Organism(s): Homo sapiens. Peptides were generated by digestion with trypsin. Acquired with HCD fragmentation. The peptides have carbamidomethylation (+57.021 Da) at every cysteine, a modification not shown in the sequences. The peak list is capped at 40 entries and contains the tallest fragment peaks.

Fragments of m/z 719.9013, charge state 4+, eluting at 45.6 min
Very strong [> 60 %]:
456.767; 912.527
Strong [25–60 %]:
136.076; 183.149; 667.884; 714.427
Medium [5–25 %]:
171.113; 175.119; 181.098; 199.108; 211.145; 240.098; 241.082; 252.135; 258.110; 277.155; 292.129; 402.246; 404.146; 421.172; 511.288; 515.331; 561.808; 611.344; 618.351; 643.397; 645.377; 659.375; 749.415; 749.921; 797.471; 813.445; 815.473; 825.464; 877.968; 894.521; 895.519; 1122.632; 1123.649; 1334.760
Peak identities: y1 175.119; y3 402.246; y4 515.331; y6 714.427; y7 815.473; y8 912.527; y8 2+ 456.767; b9 2+ 561.808; b10 2+ 618.351; b11 1334.760; b11 2+ 667.884; b12 2+ 749.415; b13 2+ 813.445; b14 2+ 877.968; y7-H2O 797.471; y8-H2O 894.521; b11-NH3 2+ 659.375; internal PT-CO 171.113; internal PT-H2O 181.098; internal PI-CO 183.149; internal PT 199.108; internal PI 211.145; internal QE-H2O 240.098; internal QE 258.110; internal YL 277.155; internal QY 292.129; internal YQE 421.172; internal PTAQL 511.288; imm Y 136.076; b12 2+ iso1 749.921; y8-H2O iso1 895.519
Ranking: {"ARKLAQQYYLVYQEPIPTAQLVQR": "99%"}
Formula: C132H210N36O36 | Calculated mass: 2875.5708 Da | Matched intensity: 89% | Cleavages seen: 12 of 23 | Source protein: Proteasome subunit alpha type-2 (PSMA2, P25787) | Protein positions: 90-113 | Measured neutral mass: 2875.576 Da | Residues the ladder does not order: A1-Y9, P15-I16, A19-Q20, V22-Q23